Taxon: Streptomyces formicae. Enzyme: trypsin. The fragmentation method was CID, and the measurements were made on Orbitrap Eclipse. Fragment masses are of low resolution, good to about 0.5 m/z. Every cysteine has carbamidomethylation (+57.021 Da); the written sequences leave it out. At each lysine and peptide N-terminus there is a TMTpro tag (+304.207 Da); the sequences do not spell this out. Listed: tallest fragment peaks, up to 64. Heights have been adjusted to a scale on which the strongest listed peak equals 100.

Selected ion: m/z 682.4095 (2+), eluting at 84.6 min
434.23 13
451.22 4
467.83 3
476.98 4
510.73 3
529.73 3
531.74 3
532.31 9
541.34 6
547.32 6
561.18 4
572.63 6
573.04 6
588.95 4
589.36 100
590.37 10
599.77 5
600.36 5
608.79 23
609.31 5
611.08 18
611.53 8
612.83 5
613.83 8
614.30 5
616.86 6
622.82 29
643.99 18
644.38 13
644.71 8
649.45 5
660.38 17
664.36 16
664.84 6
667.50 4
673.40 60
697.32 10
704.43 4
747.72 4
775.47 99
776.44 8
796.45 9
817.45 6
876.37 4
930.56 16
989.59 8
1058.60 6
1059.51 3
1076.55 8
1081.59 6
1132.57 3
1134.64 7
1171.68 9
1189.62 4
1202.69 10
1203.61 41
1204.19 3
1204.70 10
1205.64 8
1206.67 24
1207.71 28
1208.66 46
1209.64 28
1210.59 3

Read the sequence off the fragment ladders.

For precursor m/z 682.4095 and charge 2+: neutral mass 1362.804 Da.

The y ladder begins at 19.018 (water plus a proton) and is read from the C-terminus:
y? 589.36: +570.34 = a gap that this step does not resolve
y? 704.43: +115.07 = D
y? 817.45: +113.02 = L/I
y? 930.56: +113.11 = L/I
MH+ exceeds the last y ion by 433.25, corresponding to E with the terminal +304.21

From the N-terminus, the b series, with one proton (1.007) as its origin:
b1 434.23: +433.22 = E with the terminal +304.21
b2 547.32: +113.09 = L/I
b3 660.38: +113.06 = L/I
b4 775.47: +115.09 = D
b6 989.59: +214.12 = possibly D + V, or L/I + T
b7 1076.55: +86.96 = S
b8 1189.62: +113.07 = L/I
Last b ion to MH+ minus water: 156.18 = R

Sequence with mass gaps: ELLD(214.12 Da)SLR. Leu and Ile weigh the same, so both are written L.

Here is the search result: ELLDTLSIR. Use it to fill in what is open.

TL accounts for the 214.12 gap (calc. 214.132).
Calculated mass 1362.804 Da; observed 1362.804 Da.

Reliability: confident
Peak assignments:
mz,ion
434.23,b1
547.32,b2
589.36,y5
590.37,y5 M+1
660.38,b3
673.40,prec-H2O++
704.43,y6
775.47,b4
776.44,b4 M+1
817.45,y7
930.56,y8
989.59,b6
1058.60,b7-H2O
1059.51,b7-H2O M+1
1076.55,b7
1171.68,b8-H2O
1189.62,b8